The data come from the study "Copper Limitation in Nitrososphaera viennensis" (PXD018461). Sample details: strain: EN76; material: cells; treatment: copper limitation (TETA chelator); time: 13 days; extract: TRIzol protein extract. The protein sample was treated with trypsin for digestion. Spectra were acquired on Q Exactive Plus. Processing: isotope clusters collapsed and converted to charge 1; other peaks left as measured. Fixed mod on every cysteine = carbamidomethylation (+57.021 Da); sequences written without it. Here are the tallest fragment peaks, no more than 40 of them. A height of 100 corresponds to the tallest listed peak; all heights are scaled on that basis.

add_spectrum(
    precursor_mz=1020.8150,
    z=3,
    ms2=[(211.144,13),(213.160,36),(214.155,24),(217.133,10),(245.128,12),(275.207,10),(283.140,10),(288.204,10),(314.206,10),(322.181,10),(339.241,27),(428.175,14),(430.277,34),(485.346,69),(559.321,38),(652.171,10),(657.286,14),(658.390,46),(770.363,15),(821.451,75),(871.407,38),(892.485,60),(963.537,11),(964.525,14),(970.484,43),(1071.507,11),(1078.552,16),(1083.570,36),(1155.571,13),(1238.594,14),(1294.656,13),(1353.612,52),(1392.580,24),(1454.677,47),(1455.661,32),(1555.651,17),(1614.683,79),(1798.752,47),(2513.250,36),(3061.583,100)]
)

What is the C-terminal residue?
It is arginine (R).

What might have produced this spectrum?
  VITPSQDSAAIYTVCTDCDAAYVEAAIR, high

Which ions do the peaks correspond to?
ion	m/z
b(2)	213.160
y(2)	288.204
b(3)	314.206
internal PSQD	428.175
y(4)	430.277
y(5)	559.321
y(6)	658.390
y(7)	821.451
y(8)	892.485
y(9)	963.537
b(10)	970.484
y(10)	1078.552
b(11)	1083.570
y(11)	1238.594
y(12)	1353.612
y(14)	1614.683

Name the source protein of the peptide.
Uncharacterized protein (NVIE_005810, A0A060HGS9), residues 70 to 97.

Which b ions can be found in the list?
b2, b3, b10 and b11.